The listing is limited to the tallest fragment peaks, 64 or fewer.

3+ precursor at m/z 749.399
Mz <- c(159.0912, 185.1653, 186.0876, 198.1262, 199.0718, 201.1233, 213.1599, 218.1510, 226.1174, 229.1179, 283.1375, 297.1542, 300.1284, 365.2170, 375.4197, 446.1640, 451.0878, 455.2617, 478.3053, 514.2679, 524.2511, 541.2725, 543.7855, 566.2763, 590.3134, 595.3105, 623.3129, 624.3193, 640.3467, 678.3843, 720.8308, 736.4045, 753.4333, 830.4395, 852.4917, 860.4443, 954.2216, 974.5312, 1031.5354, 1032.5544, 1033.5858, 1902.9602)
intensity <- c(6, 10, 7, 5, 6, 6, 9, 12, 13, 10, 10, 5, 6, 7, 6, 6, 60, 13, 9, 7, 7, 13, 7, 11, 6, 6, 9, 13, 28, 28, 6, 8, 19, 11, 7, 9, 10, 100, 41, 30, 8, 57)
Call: LGQNQVLVESFGPQAAELFAK
Conf.: 99%
Explained intensity: 62% | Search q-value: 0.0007 | Organism: Pseudomonas aeruginosa | Precursor neutral mass: 2245.175 Da
Interpreted peaks:
mz,ion
218.15,y2 +AK
365.22,y3 +F
478.31,y4 +L
678.38,y6 +AE
974.53,y9 +PQA
1031.54,y10 +G
541.27,b5
640.35,b6 +V
753.43,b7 +L
852.49,b8 +V
201.12,y2-NH3
590.31,y5-NH3
860.44,y8-NH3
624.32,y12-H2O^2
524.25,b5-NH3
623.31,b6-NH3
736.40,b7-NH3
185.17,VL-CO internal
186.09,GQ internal
198.13,PQ-CO internal
213.16,VL internal
226.12,PQ internal
229.12,VE internal
297.15,PQA internal
300.13,GQN internal
455.26,NQVL internal

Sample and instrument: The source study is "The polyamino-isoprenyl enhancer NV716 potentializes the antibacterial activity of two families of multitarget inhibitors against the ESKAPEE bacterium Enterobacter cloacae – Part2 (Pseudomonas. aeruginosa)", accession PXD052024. The sample under study is from Pseudomonas aeruginosa BWHPSA046. Sample details: strain: PAO1; material: total cell lysate; extract: streptavidin enrichment of desthiobiotin-clicked proteins. Protein digestion was performed with trypsin. MS/MS acquired on Q Exactive Plus. Fragment m/z values are singly charged equivalents where a charge could be assigned, and as recorded otherwise.